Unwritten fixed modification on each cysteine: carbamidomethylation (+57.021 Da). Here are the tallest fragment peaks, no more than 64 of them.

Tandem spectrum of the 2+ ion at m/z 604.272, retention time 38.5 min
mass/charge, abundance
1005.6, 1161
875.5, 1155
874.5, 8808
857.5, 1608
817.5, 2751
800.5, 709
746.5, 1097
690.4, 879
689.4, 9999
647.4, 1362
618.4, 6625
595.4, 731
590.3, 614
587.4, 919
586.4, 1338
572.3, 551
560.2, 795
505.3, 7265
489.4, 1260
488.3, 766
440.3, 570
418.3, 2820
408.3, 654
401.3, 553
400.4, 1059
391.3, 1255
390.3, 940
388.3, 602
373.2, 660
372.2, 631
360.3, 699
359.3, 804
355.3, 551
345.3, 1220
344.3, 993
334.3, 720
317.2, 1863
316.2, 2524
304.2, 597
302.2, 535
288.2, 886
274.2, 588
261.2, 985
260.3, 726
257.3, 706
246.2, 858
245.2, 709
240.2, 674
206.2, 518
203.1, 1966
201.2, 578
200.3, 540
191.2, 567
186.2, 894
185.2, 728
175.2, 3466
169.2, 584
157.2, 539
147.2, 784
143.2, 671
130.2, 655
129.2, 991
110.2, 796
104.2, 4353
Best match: DSMGQALSGGER
Est. probability: 99%
Mods: none | Formula: C46H78N16O20S | Calculated monoisotopic mass: 1206.5299 Da | Share of listed intensity explained: 70% | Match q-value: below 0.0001 | Stretches of unproven order: D1-S2, E11-R12
Peak annotations: {"104.2": "imm M", "157.2": "y1-18", "175.2": "y1 or a2", "185.2": "b2-18", "203.1": "b2", "304.2": "y2", "316.2": "b3-18", "334.3": "b3", "344.3": "y3-17", "345.3": "y7(2+)", "373.2": "b4-18", "391.3": "b4", "400.4": "y8-18(2+) or y4-18", "418.3": "y4", "488.3": "y5-17", "505.3": "y5", "572.3": "b6-18", "590.3": "b6", "595.4": "p-18(2+)", "618.4": "y6", "689.4": "y7", "690.4": "y7 iso1", "800.5": "y8-17", "817.5": "y8", "857.5": "y9-17", "874.5": "y9", "875.5": "y9 iso1", "1005.6": "y10"}

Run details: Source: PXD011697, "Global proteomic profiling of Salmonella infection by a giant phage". The sample was obtained from Salmonella phage SPN3US. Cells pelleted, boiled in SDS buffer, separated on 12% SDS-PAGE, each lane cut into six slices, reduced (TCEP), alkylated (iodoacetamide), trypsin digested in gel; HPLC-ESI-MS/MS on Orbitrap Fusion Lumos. Experimental condition: material: cells; medium: M9CA medium with glucose. Proteolysis: trypsin. Instrument | Orbitrap Fusion Lumos. MS2 resolution: low (0.5 m/z tolerance).